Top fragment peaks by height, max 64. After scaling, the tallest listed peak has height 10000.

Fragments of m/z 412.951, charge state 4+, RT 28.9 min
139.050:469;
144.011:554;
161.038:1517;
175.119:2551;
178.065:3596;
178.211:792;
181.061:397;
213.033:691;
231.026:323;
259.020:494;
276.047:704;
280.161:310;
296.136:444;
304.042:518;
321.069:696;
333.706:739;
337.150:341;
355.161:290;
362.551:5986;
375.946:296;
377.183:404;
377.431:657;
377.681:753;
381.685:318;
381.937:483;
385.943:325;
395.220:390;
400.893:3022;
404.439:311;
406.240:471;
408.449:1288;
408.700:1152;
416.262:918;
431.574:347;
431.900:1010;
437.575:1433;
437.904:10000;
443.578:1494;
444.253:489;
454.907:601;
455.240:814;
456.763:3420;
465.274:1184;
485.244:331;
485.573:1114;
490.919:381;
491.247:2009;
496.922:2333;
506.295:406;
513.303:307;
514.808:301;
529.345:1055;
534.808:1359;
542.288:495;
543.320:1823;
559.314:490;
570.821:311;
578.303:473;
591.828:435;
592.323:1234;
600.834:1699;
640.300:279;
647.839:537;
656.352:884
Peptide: C[Carbamidomethyl]C[Carbamidomethyl]QDGVTRLPMRR
Estimated confidence: almost certain
Modified residues: carbamidomethylation on C1 and carbamidomethylation on C2 | Calculated mass: 1647.7756 Da | Matched intensity: 47% | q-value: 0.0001 | Precursor neutral mass: 1647.775 Da
Ions assigned: [(175.12, "y1"), (280.16, "y4^2"), (321.07, "b2"), (362.55, "y9^3"), (400.89, "y10^3"), (406.24, "y6-NH3^2"), (408.45, "p-H2O^4"), (408.70, "p-H2O^4 isotope"), (443.58, "y11^3"), (444.25, "y3-H2O"), (456.76, "y7-NH3^2"), (465.27, "y7^2"), (496.92, "y12^3"), (506.30, "y8-NH3^2"), (514.81, "y8^2"), (534.81, "y9-NH3^2"), (542.29, "y4-NH3"), (543.32, "y9^2"), (559.31, "y4"), (591.83, "y10-H2O^2"), (592.32, "y10-NH3^2"), (600.83, "y10^2"), (656.35, "y11-NH3^2")]

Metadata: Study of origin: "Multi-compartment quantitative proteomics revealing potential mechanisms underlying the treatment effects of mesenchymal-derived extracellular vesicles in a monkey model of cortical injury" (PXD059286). The biological material was derived from Macaca mulatta. Conditions of this sample: material: depleted plasma; health: cortical injury of primary motor cortex; time: 14 days after injury (before second infusion). Proteolysis: trypsin. Instrument: Orbitrap Fusion Lumos, HCD.